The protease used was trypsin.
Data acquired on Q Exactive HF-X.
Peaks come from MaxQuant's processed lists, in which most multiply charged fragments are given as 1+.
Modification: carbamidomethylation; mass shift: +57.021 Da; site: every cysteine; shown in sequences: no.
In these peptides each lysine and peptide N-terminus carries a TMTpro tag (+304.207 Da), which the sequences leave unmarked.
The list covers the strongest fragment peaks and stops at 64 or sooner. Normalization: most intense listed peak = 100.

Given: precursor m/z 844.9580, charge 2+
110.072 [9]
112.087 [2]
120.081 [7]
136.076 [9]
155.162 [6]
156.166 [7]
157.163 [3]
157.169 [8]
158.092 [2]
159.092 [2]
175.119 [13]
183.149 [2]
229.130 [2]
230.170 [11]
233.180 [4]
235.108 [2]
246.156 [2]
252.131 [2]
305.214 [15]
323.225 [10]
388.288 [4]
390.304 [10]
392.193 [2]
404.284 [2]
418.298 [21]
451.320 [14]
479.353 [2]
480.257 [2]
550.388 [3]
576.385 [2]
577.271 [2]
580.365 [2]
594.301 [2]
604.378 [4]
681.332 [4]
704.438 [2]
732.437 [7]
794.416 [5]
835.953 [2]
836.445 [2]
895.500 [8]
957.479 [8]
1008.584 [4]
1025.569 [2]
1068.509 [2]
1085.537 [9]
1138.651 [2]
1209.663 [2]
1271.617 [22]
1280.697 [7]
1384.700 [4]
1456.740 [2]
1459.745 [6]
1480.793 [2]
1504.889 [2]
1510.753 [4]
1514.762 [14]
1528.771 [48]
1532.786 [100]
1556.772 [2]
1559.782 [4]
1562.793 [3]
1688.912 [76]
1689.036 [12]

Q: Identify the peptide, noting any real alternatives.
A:
- LWQYLSNAYAR	0.99

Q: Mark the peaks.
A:
175.119: y1
246.156: y2
480.257: y4
594.301: y5
681.332: y6
794.416: y7
957.479: y8
1085.537: y9
1271.617: y10
418.298: b1
604.378: b2
732.437: b3
895.500: b4
1008.584: b5
1209.663: b7
1280.697: b8
158.092: y1-NH3
229.130: y2-NH3
392.193: y3-NH3
577.271: y5-NH3
1068.509: y9-NH3
390.304: a1
576.385: a2
704.438: a3
835.953: p-H2O++
836.445: p-NH3++
1688.912: p
112.087: immonium R-NH3
136.076: immonium Y
159.092: immonium W
305.214: cleaved tag

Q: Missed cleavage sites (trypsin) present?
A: Count: 0.

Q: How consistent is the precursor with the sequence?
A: Error +0.5 ppm vs. calculated m/z 844.9576.

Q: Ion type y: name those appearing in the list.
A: y1, y2, y4, y5, y6, y7, y8, y9 and y10.

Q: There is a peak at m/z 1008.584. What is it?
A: The peak at m/z 1008.584 is b5: the first 5 residues (LWQYL), charge 1+.